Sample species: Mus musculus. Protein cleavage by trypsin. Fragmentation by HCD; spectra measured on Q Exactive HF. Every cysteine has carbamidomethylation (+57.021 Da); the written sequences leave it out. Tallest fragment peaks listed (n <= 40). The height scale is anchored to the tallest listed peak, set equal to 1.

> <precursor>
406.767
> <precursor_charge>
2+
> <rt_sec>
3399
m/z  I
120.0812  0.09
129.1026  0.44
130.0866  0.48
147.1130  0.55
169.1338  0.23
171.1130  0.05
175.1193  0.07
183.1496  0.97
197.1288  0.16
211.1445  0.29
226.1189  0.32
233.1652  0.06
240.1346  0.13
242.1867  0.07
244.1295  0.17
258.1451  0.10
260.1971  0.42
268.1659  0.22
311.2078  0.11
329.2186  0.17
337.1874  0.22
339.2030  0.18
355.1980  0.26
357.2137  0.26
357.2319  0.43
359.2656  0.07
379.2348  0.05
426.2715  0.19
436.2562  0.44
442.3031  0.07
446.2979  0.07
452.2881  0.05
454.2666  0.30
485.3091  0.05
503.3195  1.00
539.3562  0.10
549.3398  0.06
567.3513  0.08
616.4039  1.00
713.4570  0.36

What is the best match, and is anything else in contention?
1) VPLGSVIK (99%)

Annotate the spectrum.
y1: 147.1130
y2: 260.1971
y3: 359.2656
y4: 446.2979
y5: 503.3195
y6: 616.4039
y7: 713.4570
y7²⁺: 357.2319
b2: 197.1288
b5: 454.2666
y1-H2O: 129.1026
y1-NH3: 130.0866
y2-H2O: 242.1867
y5-H2O: 485.3091
b5-H2O: 436.2562
a2: 169.1338
a5: 426.2715
LG internal: 171.1130
PL-CO internal: 183.1496
PL internal: 211.1445
GSV-H2O internal: 226.1189
LGS-H2O internal: 240.1346
GSV internal: 244.1295
LGS internal: 258.1451
PLG internal: 268.1659
PLGS internal: 355.1980
LGSV internal: 357.2137
PLGSVI internal: 567.3513

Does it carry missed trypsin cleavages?
No.

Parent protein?
Amine oxidase [flavin-containing] B (Maob, Q8BW75), residues 289 to 296.